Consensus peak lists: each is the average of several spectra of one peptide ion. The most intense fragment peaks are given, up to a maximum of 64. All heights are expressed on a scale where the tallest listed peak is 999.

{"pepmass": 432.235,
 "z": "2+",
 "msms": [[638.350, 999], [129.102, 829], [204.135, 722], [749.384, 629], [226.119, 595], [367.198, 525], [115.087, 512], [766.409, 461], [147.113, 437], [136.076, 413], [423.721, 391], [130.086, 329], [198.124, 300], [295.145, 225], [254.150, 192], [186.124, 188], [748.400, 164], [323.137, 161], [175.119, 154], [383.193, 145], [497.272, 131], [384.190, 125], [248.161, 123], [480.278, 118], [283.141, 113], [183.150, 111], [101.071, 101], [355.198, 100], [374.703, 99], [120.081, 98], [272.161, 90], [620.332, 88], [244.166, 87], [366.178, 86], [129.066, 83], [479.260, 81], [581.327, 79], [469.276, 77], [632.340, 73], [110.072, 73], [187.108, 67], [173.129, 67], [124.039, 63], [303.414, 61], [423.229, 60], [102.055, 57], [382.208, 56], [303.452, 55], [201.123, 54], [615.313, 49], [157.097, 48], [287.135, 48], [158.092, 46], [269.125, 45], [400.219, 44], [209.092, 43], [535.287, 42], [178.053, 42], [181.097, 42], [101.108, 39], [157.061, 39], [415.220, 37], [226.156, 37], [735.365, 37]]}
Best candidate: PQGTLYGK, probability 0.99
PTMs: none
Formula: C39H62N10O12
Calculated monoisotopic mass: 862.4549 Da
Matched intensity: 75%
Stretches of unproven order: none
Ions assigned: immonium Q 101.071; immonium K 101.108; y1-H2O 129.102; y1-NH3 130.086; immonium Y 136.076; y1 147.113; y2-H2O 186.124; y2-NH3 187.108; a2 198.124; y2 204.135; b2-NH3 209.092; b2 226.119; int(GTL-H2O) 254.150; int(QGT-H2O) 269.125; int(GTL) 272.161; b3 283.141; int(QGT) 287.135; b4-H2O 366.178; y3 367.198; y7-H2O²⁺ 374.703; b4 384.190; int(QGTL) 400.219; parent-H2O²⁺ 423.229; parent-NH3²⁺ 423.721; a5 469.276; b5-H2O 479.260; y4 480.278; b5 497.272; y5 581.327; y6 638.350; y7-H2O 748.400; y7-NH3 749.384; y7 766.409

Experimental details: Sample organism: Escherichia coli. These are HCD spectra.